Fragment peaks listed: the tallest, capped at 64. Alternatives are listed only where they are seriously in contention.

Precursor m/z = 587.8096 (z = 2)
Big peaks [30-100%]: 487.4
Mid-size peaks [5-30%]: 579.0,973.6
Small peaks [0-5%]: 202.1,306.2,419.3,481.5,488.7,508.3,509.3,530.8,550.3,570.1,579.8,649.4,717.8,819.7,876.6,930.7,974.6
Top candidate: NSPGGLVMIMR [near certain, 99%]
Modifications: none | Molecular formula: C49H87N15O14S2 | Calculated monoisotopic mass: 1173.5998 Da | Mass error: +4.1 ppm | Share of listed intensity explained: 90% | Stretches of unproven order: P3-L6, M10-R11
Peak annotations: y_9++ = 487.4 | precursor-H2O++ = 579.0 | y_9 = 973.6 | y_5 = 649.4 | y_4 = 550.3 | y_9 isotope = 974.6 | y_10++ = 530.8 | b_2 = 202.1 | y_3 = 419.3 | b_6-NH3 = 509.3 | y_2 = 306.2 | b_6-H2O = 508.3

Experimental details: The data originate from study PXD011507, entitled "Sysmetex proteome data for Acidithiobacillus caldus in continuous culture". The origin of the sample is Acidithiobacillus caldus. Recorded for this sample: strain: DSM 8584; genome: GCF_000175575.2; setting: axenic continuous culture, 38 °C; medium: Mackintosh basal salt medium with 5 mM potassium tetrathionate, pH 2.0. Peptides were generated by digestion with trypsin. Spectra from LTQ Orbitrap Elite, fragmentation method CID. Fragment tolerance: 0.5 m/z.